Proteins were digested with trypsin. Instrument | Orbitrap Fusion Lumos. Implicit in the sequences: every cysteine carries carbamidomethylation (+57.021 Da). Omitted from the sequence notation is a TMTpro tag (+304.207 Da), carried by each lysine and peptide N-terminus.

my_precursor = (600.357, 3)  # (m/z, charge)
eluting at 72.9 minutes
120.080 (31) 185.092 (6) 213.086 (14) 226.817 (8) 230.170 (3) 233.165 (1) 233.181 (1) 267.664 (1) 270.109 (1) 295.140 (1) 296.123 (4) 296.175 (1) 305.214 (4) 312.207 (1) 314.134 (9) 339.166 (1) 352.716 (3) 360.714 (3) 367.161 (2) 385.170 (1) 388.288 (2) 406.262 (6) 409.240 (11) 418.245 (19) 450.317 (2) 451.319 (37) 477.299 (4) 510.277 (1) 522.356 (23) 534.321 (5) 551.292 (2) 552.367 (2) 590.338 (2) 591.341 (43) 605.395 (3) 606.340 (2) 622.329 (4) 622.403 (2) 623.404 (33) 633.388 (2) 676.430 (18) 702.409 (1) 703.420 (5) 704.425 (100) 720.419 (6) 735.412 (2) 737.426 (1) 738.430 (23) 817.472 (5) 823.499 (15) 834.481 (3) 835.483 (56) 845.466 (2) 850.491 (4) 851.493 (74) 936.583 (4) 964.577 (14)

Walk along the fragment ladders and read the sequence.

The precursor sits at m/z 600.357 with charge 3+, so the neutral mass is 1798.049 Da.

Stepping through the y ions from the C-terminus, beginning from water plus a proton (19.018):
y1 451.319: +432.301 = K(+304.21)
y2 522.356: +71.037 = A
y3 623.404: +101.048 = T
y4 738.430: +115.026 = D
y5 835.483: +97.053 = P
Whole peptide (MH+) minus the last y ion: 963.57 = a gap that this step does not resolve

For the b series, read from the N-terminus and start from a proton (1.007):
b1 406.262: +405.255 = T with the terminal +304.21
b2 477.299: +71.037 = A
b3 534.321: +57.022 = G
b4 591.341: +57.020 = G
b5 704.425: +113.084 = L/I
b6 851.493: +147.068 = F
b7 964.577: +113.084 = L/I

The peptide that matches is TAGGLFIPDTAK, with a calculated mass of 1798.049 Da. Telling L from I takes more than these masses.

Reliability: high
Peaks accounted for:
120.080: immonium F
185.092: internal-PD-CO
213.086: internal-PD
296.123: internal-PDT-H2O
305.214: whole tag
312.207: y3++
314.134: internal-PDT
360.714: y4-H2O++
385.170: internal-PDTA
406.262: b1
409.240: y5-H2O++
418.245: y5++
451.319: y1
477.299: b2
522.356: y2
534.321: b3
591.341: b4
605.395: y3-H2O
623.404: y3
676.430: a5
704.425: b5
720.419: y4-H2O
738.430: y4
817.472: y5-H2O
823.499: a6
835.483: y5
851.493: b6
936.583: a7
964.577: b7